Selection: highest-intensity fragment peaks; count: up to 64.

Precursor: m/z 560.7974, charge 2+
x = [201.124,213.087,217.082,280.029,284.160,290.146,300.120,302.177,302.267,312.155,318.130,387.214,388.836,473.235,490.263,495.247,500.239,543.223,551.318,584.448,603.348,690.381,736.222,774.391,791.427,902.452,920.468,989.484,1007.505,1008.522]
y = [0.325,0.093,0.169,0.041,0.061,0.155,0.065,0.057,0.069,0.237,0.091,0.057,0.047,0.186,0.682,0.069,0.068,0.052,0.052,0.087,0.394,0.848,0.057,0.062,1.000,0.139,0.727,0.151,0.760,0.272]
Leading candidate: LSETSIK(lac)DR
Probability: 75%
Precursor neutral mass: 1119.580 Da
Explained peaks: b2 (201.12); int. SE (217.08); y2 (290.15); int. SET-H2O (300.12); y4^2 (302.18); b3-H2O (312.16); int. SET (318.13); y6-H2O^2 (387.21); y3-NH3 (473.24); y3 (490.26); y8-H2O^2 (495.25); b5-H2O (500.24); y4 (603.35); y5 (690.38); y6 (791.43); y7-H2O (902.45); y7 (920.47); y8-H2O (989.48); y8 (1007.51)

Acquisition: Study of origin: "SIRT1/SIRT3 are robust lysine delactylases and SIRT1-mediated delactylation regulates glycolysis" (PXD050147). Source organism: Homo sapiens. Digestion of the proteins employed trypsin. How were the spectra acquired? On Q Exactive HF, using HCD.